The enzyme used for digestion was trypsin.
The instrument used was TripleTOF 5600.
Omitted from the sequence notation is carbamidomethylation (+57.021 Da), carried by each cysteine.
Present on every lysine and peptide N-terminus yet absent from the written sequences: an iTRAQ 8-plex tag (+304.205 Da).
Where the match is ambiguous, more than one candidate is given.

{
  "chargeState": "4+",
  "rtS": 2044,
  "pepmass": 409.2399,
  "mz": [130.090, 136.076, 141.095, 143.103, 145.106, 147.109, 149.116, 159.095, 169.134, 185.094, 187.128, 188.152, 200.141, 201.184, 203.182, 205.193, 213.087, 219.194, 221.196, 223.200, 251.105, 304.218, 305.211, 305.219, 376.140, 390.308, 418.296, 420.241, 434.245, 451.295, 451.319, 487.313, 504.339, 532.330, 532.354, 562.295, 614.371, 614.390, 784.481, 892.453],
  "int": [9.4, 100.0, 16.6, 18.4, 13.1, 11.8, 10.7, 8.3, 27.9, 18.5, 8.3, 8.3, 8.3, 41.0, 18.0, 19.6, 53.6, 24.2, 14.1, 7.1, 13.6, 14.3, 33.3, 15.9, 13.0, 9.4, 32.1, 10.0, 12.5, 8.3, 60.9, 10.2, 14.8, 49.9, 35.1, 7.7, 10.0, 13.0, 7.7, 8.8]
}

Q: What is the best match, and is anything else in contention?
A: LNLPDYYK
Certainty: strong, 95%

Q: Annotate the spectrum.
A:
ion	m/z
Imm-Y	136.076
intact tag	305.211
a1	390.308
b1	418.296
y1	451.319
a2	504.339
b2	532.330
y2	614.390

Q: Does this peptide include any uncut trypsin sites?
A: Missed sites: 0.

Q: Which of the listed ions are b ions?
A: b1 and b2.